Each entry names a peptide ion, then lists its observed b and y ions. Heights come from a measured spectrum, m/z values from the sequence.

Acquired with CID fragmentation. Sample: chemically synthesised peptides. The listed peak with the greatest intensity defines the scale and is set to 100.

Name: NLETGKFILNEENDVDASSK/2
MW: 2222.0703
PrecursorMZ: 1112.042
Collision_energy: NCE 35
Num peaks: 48
321.177 3 y3
357.177 4 b3
392.214 27 y4
458.225 5 b4
507.241 19 y5
515.246 4 b5
547.236 12 y10++
604.257 1 y11++
606.309 28 y6
630.335 1 b11++
643.341 10 b6
660.799 11 y12++
717.341 3 y13++
721.336 12 y7
790.409 24 b7
809.391 2 b14++
835.379 20 y8
854.923 9 y15++
858.926 5 b15++
883.434 16 y16++
903.493 37 b8
916.439 9 b16++
933.958 63 y17++
951.958 1 b17++
964.422 35 y9
995.474 7 b18++
998.479 38 y18++
1016.578 32 b9
1038.990 5 b19++
1055.021 15 y19++
1093.464 60 y10
1130.620 8 b10
1207.507 79 y11
1259.663 18 b11
1320.591 100 y12
1388.706 17 b12
1433.675 60 y13
1502.749 5 b13
1580.744 63 y14
1617.776 28 b14
1708.839 5 y15
1716.844 14 b15
1765.860 12 y16
1831.871 29 b16
1866.908 6 y17
1902.908 6 b17
1989.940 4 b18
1995.951 2 y18

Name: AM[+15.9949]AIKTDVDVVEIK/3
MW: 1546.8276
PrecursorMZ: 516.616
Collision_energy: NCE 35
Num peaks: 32
219.080 6 b2
260.197 9 y2
290.117 3 b3
294.192 2 y5++
351.705 3 y6++
374.189 5 b7++
389.239 3 y3
401.239 2 y7++
403.201 6 b4
423.723 4 b8++
458.753 1 y8++
481.237 13 b9++
488.308 24 y4
509.277 2 y9++
531.296 9 b5
573.324 8 y10++
580.305 5 b11++
587.376 11 y5
629.866 14 y11++
632.344 1 b6
644.826 5 b12++
665.385 100 y12++
701.368 1 b13++
702.403 21 y6
738.903 3 y13++
747.371 5 b7
801.472 3 y7
846.439 5 b8
916.499 1 y8
961.466 4 b9
1017.546 2 y9
1060.534 1 b10

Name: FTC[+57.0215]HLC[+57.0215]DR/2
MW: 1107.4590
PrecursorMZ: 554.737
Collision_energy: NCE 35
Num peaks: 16
175.119 7 y1
249.123 5 b2
290.146 4 y2
350.663 7 y5++
409.154 4 b3
430.679 59 y6++
450.177 27 y3
481.203 22 y7++
546.213 100 b4
563.261 28 y4
659.297 13 b5
700.320 36 y5
819.328 3 b6
860.350 25 y6
934.355 16 b7
961.398 2 y7

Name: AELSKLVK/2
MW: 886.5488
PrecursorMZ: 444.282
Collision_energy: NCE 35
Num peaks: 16
147.113 11 y1
201.087 47 b2
244.184 1 y4++
246.181 6 y2
314.171 8 b3
344.242 54 y6++
359.265 13 y3
401.203 5 b4
408.763 22 y7++
487.360 7 y4
529.298 3 b5
574.392 50 y5
642.382 7 b6
687.476 100 y6
741.451 27 b7
816.519 2 y7

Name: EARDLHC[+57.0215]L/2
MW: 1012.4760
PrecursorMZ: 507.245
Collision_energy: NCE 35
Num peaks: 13
292.133 41 y2
293.153 4 b5++
357.188 2 b3
361.683 19 b6++
407.205 2 y6++
429.191 11 y3
441.698 100 b7++
442.724 28 y7++
472.215 31 b4
542.276 17 y4
585.299 11 b5
657.302 2 y5
722.358 67 b6

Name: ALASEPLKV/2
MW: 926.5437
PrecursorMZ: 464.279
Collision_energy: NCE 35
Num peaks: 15
185.128 29 b2
246.181 9 y2
256.166 9 b3
343.198 3 b4
359.265 1 y3
372.219 5 y7++
405.740 10 b8++
428.761 4 y8++
456.318 22 y4
472.240 7 b5
585.361 6 y5
672.393 26 y6
682.377 17 b7
743.430 100 y7
810.472 17 b8